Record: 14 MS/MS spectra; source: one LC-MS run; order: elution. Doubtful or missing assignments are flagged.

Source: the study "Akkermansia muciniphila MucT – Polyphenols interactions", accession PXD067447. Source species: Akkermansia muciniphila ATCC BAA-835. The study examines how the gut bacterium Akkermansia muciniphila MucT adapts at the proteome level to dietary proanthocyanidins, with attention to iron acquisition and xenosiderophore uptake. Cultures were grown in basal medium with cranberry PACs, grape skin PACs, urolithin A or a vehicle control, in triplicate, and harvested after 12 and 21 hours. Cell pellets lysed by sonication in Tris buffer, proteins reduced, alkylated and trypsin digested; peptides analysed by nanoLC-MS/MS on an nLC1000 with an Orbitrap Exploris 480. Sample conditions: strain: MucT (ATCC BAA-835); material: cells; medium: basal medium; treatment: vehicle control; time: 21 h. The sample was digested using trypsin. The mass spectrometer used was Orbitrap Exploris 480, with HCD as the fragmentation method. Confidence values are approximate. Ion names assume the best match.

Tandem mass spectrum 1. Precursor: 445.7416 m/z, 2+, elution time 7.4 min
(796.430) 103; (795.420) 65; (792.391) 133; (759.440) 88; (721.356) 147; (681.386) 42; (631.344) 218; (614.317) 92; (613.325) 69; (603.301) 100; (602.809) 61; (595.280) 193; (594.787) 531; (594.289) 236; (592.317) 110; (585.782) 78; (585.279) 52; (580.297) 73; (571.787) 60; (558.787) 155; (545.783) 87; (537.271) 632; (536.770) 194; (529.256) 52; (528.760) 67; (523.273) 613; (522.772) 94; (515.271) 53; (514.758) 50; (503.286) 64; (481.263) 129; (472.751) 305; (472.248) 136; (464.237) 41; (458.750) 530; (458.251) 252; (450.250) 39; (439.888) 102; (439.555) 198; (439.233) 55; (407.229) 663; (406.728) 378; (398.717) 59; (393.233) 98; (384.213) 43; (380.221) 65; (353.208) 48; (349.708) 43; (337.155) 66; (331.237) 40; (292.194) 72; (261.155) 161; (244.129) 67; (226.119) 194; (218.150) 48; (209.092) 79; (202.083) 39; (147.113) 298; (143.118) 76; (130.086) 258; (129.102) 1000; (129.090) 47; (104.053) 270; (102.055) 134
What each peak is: 147.113 y1 +K | 218.150 y2 +A | 331.237 y3 +I | 503.286 y5 +GD | 631.344 y6 +Q | 759.440 y7 +K | 380.221 y7(2+) | 129.102 y1-H2O | 130.086 y1-NH3 | 613.325 y6-H2O | 614.317 y6-NH3 | 104.053 Imm-M
Top candidate: MKQGDIAK
Est. probability: 90%
Formula: C37H67N11O12S | Error: -0.6 ppm | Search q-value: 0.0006 | Taxon: Akkermansia muciniphila

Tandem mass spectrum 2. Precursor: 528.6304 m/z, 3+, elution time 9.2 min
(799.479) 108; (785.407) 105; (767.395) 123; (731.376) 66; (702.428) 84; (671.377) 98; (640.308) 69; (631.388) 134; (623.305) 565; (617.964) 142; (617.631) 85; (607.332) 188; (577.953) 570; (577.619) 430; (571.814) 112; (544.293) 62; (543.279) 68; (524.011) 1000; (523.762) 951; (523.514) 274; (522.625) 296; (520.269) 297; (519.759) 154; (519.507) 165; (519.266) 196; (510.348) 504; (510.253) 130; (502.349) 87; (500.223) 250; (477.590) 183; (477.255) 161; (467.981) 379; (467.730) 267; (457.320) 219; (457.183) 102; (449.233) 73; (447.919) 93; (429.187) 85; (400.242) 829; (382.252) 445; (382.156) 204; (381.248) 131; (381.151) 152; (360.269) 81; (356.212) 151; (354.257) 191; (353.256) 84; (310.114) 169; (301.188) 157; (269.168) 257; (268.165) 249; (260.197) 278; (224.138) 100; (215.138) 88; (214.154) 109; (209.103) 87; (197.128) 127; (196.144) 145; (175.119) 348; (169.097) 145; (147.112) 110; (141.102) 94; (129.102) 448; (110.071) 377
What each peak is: 175.119 y1 +R | 502.349 y4 +KAK | 631.388 y5 +E | 702.428 y6 +A | 799.479 y7 +P | 400.242 y7(2+) | 571.814 y10(2+) +VED | 607.332 y11(2+) +A | 671.377 y12(2+) +K | 447.919 y12(3+) | 785.407 b7 | 477.255 b9(2+) +PA | 767.395 b7-H2O | 215.138 a2 | 522.625 precursor-H2O(3+)
Top candidate: ELKAVEDPAEKAKR
Est. probability: 99%
Formula: C68H118N20O23 | Error: +0.9 ppm | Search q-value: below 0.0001 | Taxon: Akkermansia muciniphila

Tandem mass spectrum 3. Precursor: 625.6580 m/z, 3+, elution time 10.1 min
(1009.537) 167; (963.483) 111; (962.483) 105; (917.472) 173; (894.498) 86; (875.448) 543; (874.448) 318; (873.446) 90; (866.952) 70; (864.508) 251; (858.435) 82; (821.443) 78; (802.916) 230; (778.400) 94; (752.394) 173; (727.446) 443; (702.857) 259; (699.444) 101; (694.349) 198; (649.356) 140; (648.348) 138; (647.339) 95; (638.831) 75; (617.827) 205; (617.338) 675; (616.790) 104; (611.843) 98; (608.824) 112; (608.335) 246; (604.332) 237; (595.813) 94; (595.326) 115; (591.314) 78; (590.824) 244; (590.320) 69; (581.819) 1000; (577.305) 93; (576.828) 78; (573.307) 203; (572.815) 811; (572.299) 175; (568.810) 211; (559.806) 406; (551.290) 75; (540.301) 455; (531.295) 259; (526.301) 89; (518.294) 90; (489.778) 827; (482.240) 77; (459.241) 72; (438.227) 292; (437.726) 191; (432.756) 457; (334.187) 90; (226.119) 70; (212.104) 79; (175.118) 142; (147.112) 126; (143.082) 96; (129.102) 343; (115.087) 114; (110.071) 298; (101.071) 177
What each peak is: 147.112 y1 +K | 638.831 y11(2+) | 702.857 y12(2+) +Q | 752.394 y13(2+) +V | 802.916 y14(2+) +T | 866.952 y15(2+) +Q | 143.082 b2 +AA | 129.102 y1-H2O | 694.349 y12-NH3(2+) | 858.435 y15-NH3(2+) | 115.087 a2 | 101.071 Imm-Q
Top candidate: AAQTVQETNNTRAETIK
Est. probability: 90%
Formula: C76H131N25O30 | Error: +1.5 ppm | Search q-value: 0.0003 | Taxon: Akkermansia muciniphila

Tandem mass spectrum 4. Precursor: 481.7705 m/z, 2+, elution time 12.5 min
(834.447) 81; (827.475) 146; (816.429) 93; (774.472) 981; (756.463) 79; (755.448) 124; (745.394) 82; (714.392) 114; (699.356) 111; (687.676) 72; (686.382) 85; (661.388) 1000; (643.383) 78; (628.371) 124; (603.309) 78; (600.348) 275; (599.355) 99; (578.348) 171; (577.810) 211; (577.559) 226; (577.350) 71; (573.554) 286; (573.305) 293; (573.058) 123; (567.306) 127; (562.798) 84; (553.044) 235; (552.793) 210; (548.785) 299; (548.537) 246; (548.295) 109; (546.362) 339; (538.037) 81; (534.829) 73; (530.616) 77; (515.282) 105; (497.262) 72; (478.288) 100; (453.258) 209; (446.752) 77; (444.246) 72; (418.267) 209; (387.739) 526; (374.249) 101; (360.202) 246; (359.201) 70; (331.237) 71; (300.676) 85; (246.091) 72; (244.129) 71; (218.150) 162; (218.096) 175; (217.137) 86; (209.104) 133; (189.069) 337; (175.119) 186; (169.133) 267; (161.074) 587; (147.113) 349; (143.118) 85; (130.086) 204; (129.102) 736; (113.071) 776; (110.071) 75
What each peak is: 147.113 y1 +K | 218.150 y2 +A | 331.237 y3 +L | 418.267 y4 +S | 546.362 y5 +K | 661.388 y6 +D | 774.472 y7 +I | 387.739 y7(2+) | 453.258 y8(2+) +M | 189.069 b2 +GM | 745.394 b7 | 816.429 b8 +A | 129.102 y1-H2O | 130.086 y1-NH3 | 643.383 y6-H2O | 756.463 y7-H2O | 161.074 a2 | 244.129 int DK | 444.246 int IDKS
Top candidate: GMIDKSLAK
Est. probability: 99%
Formula: C41H75N11O13S | Error: -0.2 ppm | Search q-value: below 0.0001 | Taxon: Akkermansia muciniphila

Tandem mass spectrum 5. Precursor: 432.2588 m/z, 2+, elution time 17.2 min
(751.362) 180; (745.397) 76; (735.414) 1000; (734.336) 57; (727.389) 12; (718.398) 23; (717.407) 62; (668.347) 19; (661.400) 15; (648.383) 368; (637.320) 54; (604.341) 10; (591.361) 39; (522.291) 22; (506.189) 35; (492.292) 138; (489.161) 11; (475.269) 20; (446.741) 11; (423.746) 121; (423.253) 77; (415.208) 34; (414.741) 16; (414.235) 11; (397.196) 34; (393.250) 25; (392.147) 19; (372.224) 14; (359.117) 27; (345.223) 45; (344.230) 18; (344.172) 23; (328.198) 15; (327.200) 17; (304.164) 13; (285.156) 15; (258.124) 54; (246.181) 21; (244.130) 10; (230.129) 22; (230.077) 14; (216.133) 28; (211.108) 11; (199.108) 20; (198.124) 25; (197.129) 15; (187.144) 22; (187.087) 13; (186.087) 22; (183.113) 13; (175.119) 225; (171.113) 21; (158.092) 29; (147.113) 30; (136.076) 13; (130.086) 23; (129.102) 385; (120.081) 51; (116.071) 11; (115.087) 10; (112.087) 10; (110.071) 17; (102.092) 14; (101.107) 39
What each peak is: 175.119 y1 +R | 345.223 y3 +GL | 492.292 y4 +F | 591.361 y5 +V | 648.383 y6 +G | 735.414 y7 +S | 216.133 b2 +KS | 372.224 b4 +GV | 158.092 y1-NH3 | 328.198 y3-NH3 | 475.269 y4-NH3 | 717.407 y7-H2O | 198.124 b2-H2O | 199.108 b2-NH3 | 101.107 a1 | 344.230 a4 | 423.253 precursor-H2O(2+) | 423.746 precursor-NH3(2+) | 171.113 int GL | 244.130 int SGV | 304.164 int GVF | 112.087 Imm-R-NH3 | 120.081 Imm-F
Top candidate: KSGVFGLR
Est. probability: 99%
Formula: C39H66N12O10 | Error: +0.6 ppm | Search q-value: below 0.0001 | Taxon: Akkermansia muciniphila

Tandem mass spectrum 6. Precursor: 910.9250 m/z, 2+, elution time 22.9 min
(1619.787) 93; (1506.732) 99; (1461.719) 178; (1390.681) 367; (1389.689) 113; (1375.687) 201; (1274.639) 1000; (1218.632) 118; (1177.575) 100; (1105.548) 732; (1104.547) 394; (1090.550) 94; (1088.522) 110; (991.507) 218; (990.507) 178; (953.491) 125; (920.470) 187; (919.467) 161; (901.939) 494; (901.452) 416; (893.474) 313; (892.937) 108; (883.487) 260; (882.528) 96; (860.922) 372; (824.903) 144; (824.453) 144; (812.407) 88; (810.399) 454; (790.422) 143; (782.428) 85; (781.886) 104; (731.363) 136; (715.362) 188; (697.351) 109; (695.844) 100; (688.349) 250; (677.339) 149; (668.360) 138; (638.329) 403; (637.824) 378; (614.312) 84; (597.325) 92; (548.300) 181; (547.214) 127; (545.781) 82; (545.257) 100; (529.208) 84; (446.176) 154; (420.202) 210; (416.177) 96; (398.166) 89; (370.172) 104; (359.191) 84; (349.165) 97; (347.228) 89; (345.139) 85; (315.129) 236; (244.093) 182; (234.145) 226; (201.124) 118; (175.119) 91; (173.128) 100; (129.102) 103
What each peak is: 234.145 y2 +SK | 347.228 y3 +L | 597.325 y5 +SY | 668.360 y6 +A | 824.453 y8 +GV | 953.491 y9 +E | 1090.550 y10 +H | 545.781 y10(2+) | 1177.575 y11 +S | 1274.639 y12 +P | 637.824 y12(2+) | 1375.687 y13 +T | 688.349 y13(2+) | 1506.732 y14 +M | 824.903 y16(2+) +AA | 244.093 b3 +GDA | 315.129 b4 +A | 446.176 b5 +M | 547.214 b6 +T | 129.102 y1-H2O | 529.208 b6-H2O | 638.329 y12(2+) iso1
Top candidate: GDAAMTPSHEGVASYLSK
Est. probability: 99%
Formula: C77H121N21O28S | Error: -3.1 ppm | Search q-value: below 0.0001 | Taxon: Akkermansia muciniphila

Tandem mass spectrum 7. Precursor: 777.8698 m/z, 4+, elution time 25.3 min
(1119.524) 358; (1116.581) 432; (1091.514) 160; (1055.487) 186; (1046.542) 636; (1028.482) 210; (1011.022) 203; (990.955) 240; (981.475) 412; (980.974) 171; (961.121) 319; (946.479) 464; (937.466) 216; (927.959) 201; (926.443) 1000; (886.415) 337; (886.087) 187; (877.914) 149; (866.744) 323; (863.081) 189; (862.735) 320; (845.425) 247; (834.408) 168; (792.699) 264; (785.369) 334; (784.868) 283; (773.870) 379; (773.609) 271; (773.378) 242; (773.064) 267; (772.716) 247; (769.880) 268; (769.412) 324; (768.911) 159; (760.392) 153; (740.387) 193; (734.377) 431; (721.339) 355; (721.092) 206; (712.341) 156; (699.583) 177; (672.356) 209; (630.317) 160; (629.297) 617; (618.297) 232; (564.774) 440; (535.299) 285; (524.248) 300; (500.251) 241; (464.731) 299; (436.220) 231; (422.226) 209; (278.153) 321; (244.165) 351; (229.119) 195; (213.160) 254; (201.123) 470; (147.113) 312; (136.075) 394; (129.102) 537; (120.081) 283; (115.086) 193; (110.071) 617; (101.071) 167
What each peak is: 147.113 y1 +K | 278.153 y2 +M | 784.868 y14(2+) | 834.408 y15(2+) +V | 877.914 y16(2+) +S | 926.443 y17(2+) +P | 990.955 y18(2+) +E | 1055.487 y19(2+) +E | 1119.524 y21(2+) +GA | 886.087 y25(3+) | 229.119 b2 +DL | 524.248 b5 +SHA | 734.377 b7 +PL | 436.220 b8(2+) +H | 464.731 b9(2+) +G | 500.251 b10(2+) +A | 564.774 b11(2+) +E | 629.297 b12(2+) +E | 721.339 b14(2+) +PS | 129.102 y1-H2O | 981.475 b10-H2O | 712.341 b14-H2O(2+) | 201.123 a2 | 773.378 precursor-H2O(4+) | 773.609 precursor-NH3(4+) | 101.071 Imm-Q | 110.071 Imm-H | 136.075 Imm-Y | 785.369 y14(2+) iso1 | 886.415 y25(3+) iso1
Top candidate: DLSHAPLHGAEEPSVGEVCRTPDQAAYMK
Est. probability: 99%
Formula: C132H206N38O45S2 | Error: +1.9 ppm | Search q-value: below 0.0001 | Taxon: Akkermansia muciniphila

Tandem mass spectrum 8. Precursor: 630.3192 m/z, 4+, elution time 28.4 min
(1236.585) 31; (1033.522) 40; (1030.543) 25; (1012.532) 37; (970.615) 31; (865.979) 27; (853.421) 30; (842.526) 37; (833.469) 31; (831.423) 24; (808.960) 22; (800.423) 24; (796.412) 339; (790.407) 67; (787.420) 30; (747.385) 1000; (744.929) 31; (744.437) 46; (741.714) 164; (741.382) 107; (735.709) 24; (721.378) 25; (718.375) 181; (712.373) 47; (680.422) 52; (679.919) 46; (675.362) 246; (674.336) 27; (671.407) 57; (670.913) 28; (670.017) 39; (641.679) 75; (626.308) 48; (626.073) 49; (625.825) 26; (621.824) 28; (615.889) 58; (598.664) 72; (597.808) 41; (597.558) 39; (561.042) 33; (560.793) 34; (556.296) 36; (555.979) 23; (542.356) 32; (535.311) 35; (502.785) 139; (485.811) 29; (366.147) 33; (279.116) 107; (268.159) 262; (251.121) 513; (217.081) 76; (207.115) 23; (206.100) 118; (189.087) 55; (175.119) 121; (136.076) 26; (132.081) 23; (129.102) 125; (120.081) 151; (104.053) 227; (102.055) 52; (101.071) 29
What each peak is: 175.119 y1 +R | 535.311 y4 +FGR | 268.159 y4(2+) | 721.378 y6 +AD | 502.785 y9(2+) +IGL | 833.469 y14(2+) | 555.979 y14(3+) | 598.664 y15(3+) +Q | 641.679 y16(3+) +E | 1012.532 y17(2+) +T | 675.362 y17(3+) | 718.375 y18(3+) +E | 747.385 y19(3+) +S | 560.793 y19(4+) | 796.412 y20(3+) +F | 597.558 y20(4+) | 279.116 b2 +MF | 366.147 b3 +S | 251.121 a2 | 189.087 int SE-CO | 217.081 int SE | 101.071 Imm-Q | 102.055 Imm-E | 104.053 Imm-M | 120.081 Imm-F | 136.076 Imm-Y | 561.042 y19(4+) iso1 | 597.808 y20(4+) iso1
Top candidate: MFSETEQYKVRDIGLADFGRR
Est. probability: 99%
Formula: C110H172N32O34S | Error: +1.7 ppm | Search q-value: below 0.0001 | Taxon: Akkermansia muciniphila

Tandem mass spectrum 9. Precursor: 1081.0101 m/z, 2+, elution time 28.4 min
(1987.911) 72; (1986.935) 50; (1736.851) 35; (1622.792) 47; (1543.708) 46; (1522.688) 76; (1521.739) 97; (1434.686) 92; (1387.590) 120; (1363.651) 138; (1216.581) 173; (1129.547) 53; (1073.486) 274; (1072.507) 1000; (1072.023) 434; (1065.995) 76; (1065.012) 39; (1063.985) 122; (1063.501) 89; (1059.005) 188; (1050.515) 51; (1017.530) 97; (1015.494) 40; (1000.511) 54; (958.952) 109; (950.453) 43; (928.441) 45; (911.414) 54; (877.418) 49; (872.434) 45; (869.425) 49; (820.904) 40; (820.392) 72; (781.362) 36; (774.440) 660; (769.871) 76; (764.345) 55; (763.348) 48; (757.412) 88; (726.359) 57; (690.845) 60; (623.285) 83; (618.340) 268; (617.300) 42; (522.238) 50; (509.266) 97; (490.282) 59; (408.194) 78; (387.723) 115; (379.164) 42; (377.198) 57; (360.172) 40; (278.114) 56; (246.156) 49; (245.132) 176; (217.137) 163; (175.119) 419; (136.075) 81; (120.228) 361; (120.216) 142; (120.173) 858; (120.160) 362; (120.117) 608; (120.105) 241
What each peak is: 175.119 y1 +R | 246.156 y2 +A | 377.198 y3 +M | 490.282 y4 +L | 618.340 y6 +GA | 774.440 y7 +R | 1017.530 y9 +QD | 509.266 y9(2+) | 617.300 y11(2+) +SE | 690.845 y12(2+) +F | 726.359 y13(2+) +A | 769.871 y14(2+) +S | 820.392 y15(2+) +T | 877.418 y16(2+) +N | 958.952 y17(2+) +Y | 1015.494 y18(2+) +L | 245.132 b2 +ML | 408.194 b3 +Y | 522.238 b4 +N | 623.285 b5 +T | 781.362 b7 +SA | 1387.590 b12 | 1543.708 b13 +R | 1986.935 b18 | 360.172 y3-NH3 | 757.412 y7-NH3 | 872.434 y8-NH3 | 1000.511 y9-NH3 | 1129.547 y10-NH3 | 1216.581 y11-NH3 | 1363.651 y12-NH3 | 1434.686 y13-NH3 | 950.453 y17-NH3(2+) | 763.348 b7-H2O | 217.137 a2 | 1072.023 precursor-H2O(2+) | 1072.507 precursor-NH3(2+) | 278.114 int YN | 379.164 int YNT | 136.075 Imm-Y
Top candidate: MLYNTSAFSEQDRGALMAR
Est. probability: 99%
Formula: C91H145N27O30S2 | Error: -1.6 ppm | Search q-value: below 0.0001 | Taxon: Akkermansia muciniphila

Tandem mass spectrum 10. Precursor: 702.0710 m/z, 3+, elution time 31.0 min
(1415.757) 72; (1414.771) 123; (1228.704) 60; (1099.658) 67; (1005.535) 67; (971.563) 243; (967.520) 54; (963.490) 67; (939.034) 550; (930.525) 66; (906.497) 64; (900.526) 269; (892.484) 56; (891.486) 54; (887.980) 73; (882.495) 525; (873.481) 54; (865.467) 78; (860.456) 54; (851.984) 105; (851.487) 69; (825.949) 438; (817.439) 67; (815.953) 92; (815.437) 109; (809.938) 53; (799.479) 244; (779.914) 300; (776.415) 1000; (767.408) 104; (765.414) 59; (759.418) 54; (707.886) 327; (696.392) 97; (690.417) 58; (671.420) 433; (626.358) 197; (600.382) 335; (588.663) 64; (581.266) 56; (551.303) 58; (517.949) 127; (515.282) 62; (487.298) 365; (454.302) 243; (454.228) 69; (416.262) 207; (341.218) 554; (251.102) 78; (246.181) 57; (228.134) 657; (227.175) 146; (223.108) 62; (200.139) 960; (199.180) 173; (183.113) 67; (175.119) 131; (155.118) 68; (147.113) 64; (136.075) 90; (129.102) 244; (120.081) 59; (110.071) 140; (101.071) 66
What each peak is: 175.119 y1 +R | 416.262 y4 +GAL | 487.298 y5 +A | 600.382 y6 +L | 671.420 y7 +A | 799.479 y8 +Q | 900.526 y9 +T | 971.563 y10 +A | 1099.658 y11 +K | 1228.704 y12 +E | 1414.771 y14 +GE | 707.886 y14(2+) | 776.415 y15(2+) +H | 825.949 y16(2+) +V | 882.495 y17(2+) +L | 588.663 y17(3+) | 939.034 y18(2+) +I | 626.358 y18(3+) | 228.134 b2 +NI | 341.218 b3 +I | 454.302 b4 +L | 1005.535 b9 | 873.481 b17(2+) | 767.408 y15-H2O(2+) | 817.439 y16-NH3(2+) | 930.525 y18-NH3(2+) | 1415.757 b13-H2O | 200.139 a2 | 696.392 precursor-NH3(3+) | 199.180 int II-CO | 227.175 int II | 101.071 Imm-Q | 110.071 Imm-H
Top candidate: NIILVHGEEKATQALAGALR
Est. probability: 99%
Formula: C92H158N28O28 | Error: +5.3 ppm | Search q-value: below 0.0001 | Taxon: Akkermansia muciniphila

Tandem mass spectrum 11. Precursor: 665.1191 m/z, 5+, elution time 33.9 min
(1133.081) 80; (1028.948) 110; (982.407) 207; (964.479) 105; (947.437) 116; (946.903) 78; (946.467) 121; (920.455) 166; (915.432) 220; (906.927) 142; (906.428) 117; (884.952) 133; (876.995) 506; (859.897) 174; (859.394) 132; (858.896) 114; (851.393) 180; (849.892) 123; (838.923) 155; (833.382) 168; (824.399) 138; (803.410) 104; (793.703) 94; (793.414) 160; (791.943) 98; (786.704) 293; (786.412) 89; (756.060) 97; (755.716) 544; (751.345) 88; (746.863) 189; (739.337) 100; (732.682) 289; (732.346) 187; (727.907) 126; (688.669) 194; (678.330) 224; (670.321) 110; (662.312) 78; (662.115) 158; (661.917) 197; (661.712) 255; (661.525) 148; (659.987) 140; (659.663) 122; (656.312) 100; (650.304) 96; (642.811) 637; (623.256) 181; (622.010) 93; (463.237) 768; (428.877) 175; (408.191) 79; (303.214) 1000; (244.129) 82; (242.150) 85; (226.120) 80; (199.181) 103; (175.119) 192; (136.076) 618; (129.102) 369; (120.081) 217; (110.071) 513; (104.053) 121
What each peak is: 175.119 y1 +R | 303.214 y2 +K | 463.237 y7(2+) | 642.811 y10(2+) +PFD | 428.877 y10(3+) | 678.330 y11(2+) +A | 746.863 y12(2+) +H | 803.410 y13(2+) +I | 838.923 y14(2+) +A | 920.455 y15(2+) +Y | 659.663 y16(3+) +H | 688.669 y17(3+) +S | 732.346 y18(3+) +M | 786.704 y19(3+) +Y | 824.399 y20(3+) +L | 851.393 b7 | 964.479 b8 +L | 858.896 b14(2+) | 915.432 b15(2+) +I | 656.312 b16(3+) +H | 670.321 b6-H2O | 833.382 b7-H2O | 946.467 b8-H2O | 849.892 b14-H2O(2+) | 906.428 b15-H2O(2+) | 906.927 b15-NH3(2+) | 661.525 precursor-H2O(5+) | 661.712 precursor-NH3(5+) | 244.129 int DK | 408.191 int PFY | 104.053 Imm-M | 110.071 Imm-H | 120.081 Imm-F | 136.076 Imm-Y | 661.917 precursor-NH3(5+) iso1 | 662.115 precursor-NH3(5+) iso2 | 662.312 precursor-NH3(5+) iso3 | 732.682 y18(3+) iso1 | 859.394 b14(2+) iso1 | 859.897 b14(2+) iso2
Top candidate: EADKPFYLYMSHYAIHAPFDMRGYDKR
Est. probability: 99%
Formula: C153H217N39O41S2 | Error: +1.7 ppm | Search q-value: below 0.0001 | Taxon: Akkermansia muciniphila

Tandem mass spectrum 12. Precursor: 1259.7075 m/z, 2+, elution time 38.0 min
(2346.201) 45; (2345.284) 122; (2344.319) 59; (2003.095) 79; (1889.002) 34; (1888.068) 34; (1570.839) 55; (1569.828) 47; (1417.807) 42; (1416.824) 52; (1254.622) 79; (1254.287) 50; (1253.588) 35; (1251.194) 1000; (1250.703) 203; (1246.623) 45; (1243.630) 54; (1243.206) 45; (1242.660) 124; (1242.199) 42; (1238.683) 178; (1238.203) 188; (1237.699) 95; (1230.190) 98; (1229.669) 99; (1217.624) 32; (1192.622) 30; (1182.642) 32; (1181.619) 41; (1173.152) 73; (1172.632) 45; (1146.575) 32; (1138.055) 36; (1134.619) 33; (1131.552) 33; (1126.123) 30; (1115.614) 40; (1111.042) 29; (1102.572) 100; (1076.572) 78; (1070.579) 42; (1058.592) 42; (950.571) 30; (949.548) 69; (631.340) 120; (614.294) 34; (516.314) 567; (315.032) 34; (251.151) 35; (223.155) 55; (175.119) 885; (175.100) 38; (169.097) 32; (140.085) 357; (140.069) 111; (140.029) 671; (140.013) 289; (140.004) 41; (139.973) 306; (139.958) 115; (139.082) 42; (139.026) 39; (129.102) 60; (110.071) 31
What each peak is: 175.119 y1 +R | 516.314 y4 +LLD | 631.340 y5 +D | 1102.572 y9 | 1569.828 y13 | 1134.619 y19(2+) | 251.151 b2 +HI | 949.548 b8 | 1416.824 b12 | 1888.068 b16 | 2003.095 b17 +D | 1058.592 b18(2+) +L | 2344.319 b20 +LD | 1172.632 b20(2+) | 1126.123 y19-NH3(2+) | 1182.642 y20-NH3(2+) | 223.155 a2 | 1250.703 precursor-H2O(2+) | 1251.194 precursor-NH3(2+) | 110.071 Imm-H | 1570.839 y13 iso1
Top candidate: HIQLTLSRPKLEQLTEDLLDR
Est. probability: 90%
Formula: C110H188N32O35 | Error: +3.6 ppm | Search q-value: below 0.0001 | Taxon: Akkermansia muciniphila

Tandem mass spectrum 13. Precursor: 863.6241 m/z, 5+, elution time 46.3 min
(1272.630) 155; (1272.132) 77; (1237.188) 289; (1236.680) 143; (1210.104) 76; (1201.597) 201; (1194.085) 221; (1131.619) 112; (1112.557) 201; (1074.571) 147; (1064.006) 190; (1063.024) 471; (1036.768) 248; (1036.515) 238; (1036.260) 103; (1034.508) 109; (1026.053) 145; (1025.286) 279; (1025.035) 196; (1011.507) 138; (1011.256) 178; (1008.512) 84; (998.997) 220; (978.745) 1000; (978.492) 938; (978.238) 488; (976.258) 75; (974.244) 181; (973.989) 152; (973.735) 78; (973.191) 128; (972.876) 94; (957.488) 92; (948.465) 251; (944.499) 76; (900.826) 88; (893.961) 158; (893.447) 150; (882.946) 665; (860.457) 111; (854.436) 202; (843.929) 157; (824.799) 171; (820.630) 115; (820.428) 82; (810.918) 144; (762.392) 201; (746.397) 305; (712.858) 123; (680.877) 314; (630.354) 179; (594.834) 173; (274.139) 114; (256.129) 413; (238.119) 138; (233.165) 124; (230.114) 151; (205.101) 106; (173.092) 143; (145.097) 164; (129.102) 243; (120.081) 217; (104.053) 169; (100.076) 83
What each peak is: 594.834 y11(2+) | 630.354 y12(2+) +A | 680.877 y13(2+) +T | 746.397 y14(2+) +M | 810.918 y15(2+) +E | 854.436 y16(2+) +S | 882.946 y17(2+) +G | 948.465 y18(2+) +M | 998.997 y19(2+) +T | 1034.508 y20(2+) +A | 1063.024 y21(2+) +G | 1112.557 y22(2+) +V | 1194.085 y23(2+) +Y | 1272.132 y25(2+) +GV | 173.092 b2 +AT | 274.139 b3 +T | 1210.104 b22(2+) | 256.129 b3-H2O | 145.097 a2 | 230.114 int GAT | 104.053 Imm-M | 120.081 Imm-F | 1272.630 y25(2+) iso1
Top candidate: ATTMPLVFQSRDWTHGVYVGATMGSEMTAAAFGNIGQVRR
Est. probability: 90%
Formula: C188H293N55O56S3 | Error: -2.1 ppm | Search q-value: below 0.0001 | Taxon: Akkermansia muciniphila

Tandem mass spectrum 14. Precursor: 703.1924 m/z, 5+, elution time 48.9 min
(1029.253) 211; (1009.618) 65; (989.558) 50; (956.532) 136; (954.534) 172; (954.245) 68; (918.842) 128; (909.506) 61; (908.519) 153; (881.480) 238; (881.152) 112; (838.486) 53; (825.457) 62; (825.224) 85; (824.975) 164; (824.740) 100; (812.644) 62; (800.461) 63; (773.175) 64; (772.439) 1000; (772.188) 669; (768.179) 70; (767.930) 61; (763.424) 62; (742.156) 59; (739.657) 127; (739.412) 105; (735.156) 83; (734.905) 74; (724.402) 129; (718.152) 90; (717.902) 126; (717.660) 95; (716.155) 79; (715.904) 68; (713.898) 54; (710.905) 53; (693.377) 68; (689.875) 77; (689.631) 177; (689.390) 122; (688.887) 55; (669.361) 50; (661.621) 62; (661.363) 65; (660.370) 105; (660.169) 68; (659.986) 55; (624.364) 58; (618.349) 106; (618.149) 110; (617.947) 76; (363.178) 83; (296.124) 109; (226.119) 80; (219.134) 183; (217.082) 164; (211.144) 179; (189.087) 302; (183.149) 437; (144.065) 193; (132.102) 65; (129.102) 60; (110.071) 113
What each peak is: 132.102 y1 +I | 219.134 y2 +S | 1009.618 y9 | 800.461 y21(3+) | 908.519 y24(3+) +PNL | 1029.253 y27(3+) +PQH | 217.082 b2 +DT | 296.124 b3-H2O | 189.087 a2 | 110.071 Imm-H
Top candidate: DTPIPQHPNLWKAHRPTLESIAASIRHLLSI
Est. probability: 60%